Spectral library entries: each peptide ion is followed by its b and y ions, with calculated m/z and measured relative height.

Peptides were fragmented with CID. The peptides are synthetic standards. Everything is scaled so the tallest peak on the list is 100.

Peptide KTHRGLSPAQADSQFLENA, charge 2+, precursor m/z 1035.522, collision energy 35
333.1405 1% y3
367.2088 1% b3
446.2245 2% y4
523.3099 6% b4
538.8016 1% b10++
574.3202 1% b11++
580.3314 2% b5
593.2930 6% y5
631.8336 4% b12++
675.3497 4% b13++
693.4155 19% b6
721.3515 4% y6
739.3790 6% b14++
780.4475 8% b7
808.3835 13% y7
812.9131 28% b15++
852.4210 2% y16++
869.4552 63% b16++
877.5002 2% b8
920.9504 39% y17++
923.4105 4% y8
933.9765 100% b17++
948.5374 15% b9
971.4743 40% y18++
990.9979 86% b18++
994.4476 6% y9
1076.5959 20% b10
1122.5062 3% y10
1147.6331 14% b11
1193.5433 1% y11
1262.6600 99% b12
1290.5961 27% y12
1349.6920 4% b13
1377.6281 9% y13
1477.7506 15% b14
1490.7122 1% y14
1547.7336 5% y15
1624.8190 3% b15
1703.8347 7% y16
1737.9031 1% b16
1840.8937 2% y17
1866.9457 1% b17
1941.9413 1% y18

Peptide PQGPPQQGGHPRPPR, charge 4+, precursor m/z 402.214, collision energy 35
136.5895 1% y2++
175.1190 1% y1
185.1159 1% y3++
208.1310 1% y5+++
226.1186 7% b2
263.1664 1% y4++
272.1717 1% y2
272.8244 1% y7+++
283.1401 4% b3
291.8316 2% y8+++
311.6928 11% y5++
334.5178 7% y9+++
369.2245 1% y3
377.2040 1% y10+++
380.1928 31% b4
380.2223 31% y6++
408.7330 3% y7++
409.5549 2% y11+++
437.2437 62% y8++
441.9058 1% y12+++
445.5619 1% b13+++
460.9130 7% y13+++
477.2456 9% b5
492.7359 16% b10++
501.2730 100% y9++
503.5992 1% y14+++
525.3256 1% y4
541.2623 1% b11++
565.3023 5% y10++
605.3042 8% b6
613.8287 1% y11++
619.3129 1% b12++
622.3784 1% y5
662.3551 1% y12++
667.8392 1% b13++
716.3657 1% b14++
733.3628 1% b7
759.4373 1% y6
847.4057 1% b9
1001.5388 1% y9

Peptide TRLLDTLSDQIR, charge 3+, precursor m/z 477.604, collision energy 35
144.6051 1% y2++
175.1190 6% y1
186.1237 1% b3++
208.6344 1% y3++
242.6657 1% b4++
258.1561 1% b2
266.1479 1% y4++
288.2030 9% y2
309.6639 30% y5++
350.7030 10% b6++
366.2060 9% y6++
371.2401 1% b3
407.2451 62% b7++
416.2616 12% y3
416.7298 12% y7++
450.7611 22% b8++
474.2433 1% y8++
484.3242 4% b4
508.2746 6% b9++
531.2885 22% y4
572.3038 9% b10++
587.3273 4% y10++
599.3511 13% b5
618.3206 100% y5
628.8459 10% b11++
665.3779 1% y11++
700.3988 20% b6
731.4046 3% y6
813.4828 13% b7
832.4523 1% y7
900.5149 1% b8
947.4792 1% y8
1015.5419 1% b9
1143.6005 1% b10

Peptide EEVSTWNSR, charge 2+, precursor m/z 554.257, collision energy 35
175.1190 2% y1
259.0925 12% b2
262.1510 16% y2
281.6403 1% y4++
332.1641 1% y5++
358.1609 12% b3
375.6801 4% y6++
376.1939 59% y3
425.2143 29% y7++
445.1929 2% b4
489.7356 2% y8++
546.2406 24% b5
562.2732 81% y4
663.3209 56% y5
732.3199 7% b6
750.3529 100% y6
846.3629 1% b7
849.4213 27% y7
933.3948 1% b8
978.4639 1% y8